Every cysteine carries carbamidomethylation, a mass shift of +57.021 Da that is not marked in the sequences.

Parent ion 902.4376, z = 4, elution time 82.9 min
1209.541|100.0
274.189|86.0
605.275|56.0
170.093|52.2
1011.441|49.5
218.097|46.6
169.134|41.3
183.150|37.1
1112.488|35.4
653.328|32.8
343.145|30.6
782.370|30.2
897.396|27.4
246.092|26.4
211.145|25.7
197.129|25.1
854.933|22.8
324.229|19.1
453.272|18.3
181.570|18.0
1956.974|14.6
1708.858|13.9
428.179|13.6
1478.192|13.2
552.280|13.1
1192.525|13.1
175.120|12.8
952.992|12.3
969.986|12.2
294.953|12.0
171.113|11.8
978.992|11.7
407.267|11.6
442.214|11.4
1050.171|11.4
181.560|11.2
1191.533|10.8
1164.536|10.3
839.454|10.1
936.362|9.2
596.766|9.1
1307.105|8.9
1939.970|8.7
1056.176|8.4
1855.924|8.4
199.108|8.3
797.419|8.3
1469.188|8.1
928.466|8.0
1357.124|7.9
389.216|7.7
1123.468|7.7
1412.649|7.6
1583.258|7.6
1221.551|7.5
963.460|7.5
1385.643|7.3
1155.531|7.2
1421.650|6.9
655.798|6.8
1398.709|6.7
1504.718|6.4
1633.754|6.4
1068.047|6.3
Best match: NMPVPILETK(+42.01)DTWDRPVDFTPTNDETYDVR - confident
Mods: acetylation on K10
Error: +6.3 ppm
Cleavages seen: 18 of 29
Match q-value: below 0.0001
Observed mass: 3605.721 Da
Residues the ladder does not order: N1-M2, P5-I6, T9-K10, D11-F19
Annotated peaks: 175.12 (y(1)); 274.19 (y(2)); 389.22 (y(3)); 552.28 (y(4)); 653.33 (y(5)); 782.37 (y(6)); 897.40 (y(7)); 1011.44 (y(8)); 1112.49 (y(9)); 1209.54 (y(10)); 605.28 (y(10)^2+); 655.80 (y(11)^2+); 1221.55 (y(20)^2+); 1357.12 (y(22)^2+); 1421.65 (y(23)^2+); 1478.19 (y(24)^2+); 1583.26 (y(26)^2+); 246.09 (b(2)); 343.15 (b(3)); 442.21 (b(4)); 1191.53 (y(10)-H2O); 1192.53 (y(10)-NH3); 596.77 (y(10)-NH3^2+); 1155.53 (y(19)-NH3^2+); 1412.65 (y(23)-H2O^2+); 1469.19 (b(25)-NH3^2+); 218.10 (a(2)); 169.13 (internal-PV-CO); 171.11 (internal-TP-CO); 183.15 (internal-PI-CO); 197.13 (internal-PV); 199.11 (internal-TP); 211.15 (internal-PI); 324.23 (internal-PIL); 407.27 (internal-PVPI); 428.18 (internal-PTND); 453.27 (internal-PILE)

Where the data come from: Sample: Saccharomyces cerevisiae. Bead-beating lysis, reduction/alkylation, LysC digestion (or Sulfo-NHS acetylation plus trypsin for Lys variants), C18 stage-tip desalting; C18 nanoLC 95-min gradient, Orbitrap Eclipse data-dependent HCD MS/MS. Conditions of this sample: material: cells; medium: medium lacking leucine and uracil. Enzyme: trypsin. The measurements used Orbitrap Eclipse as the mass spectrometer and HCD for fragmentation.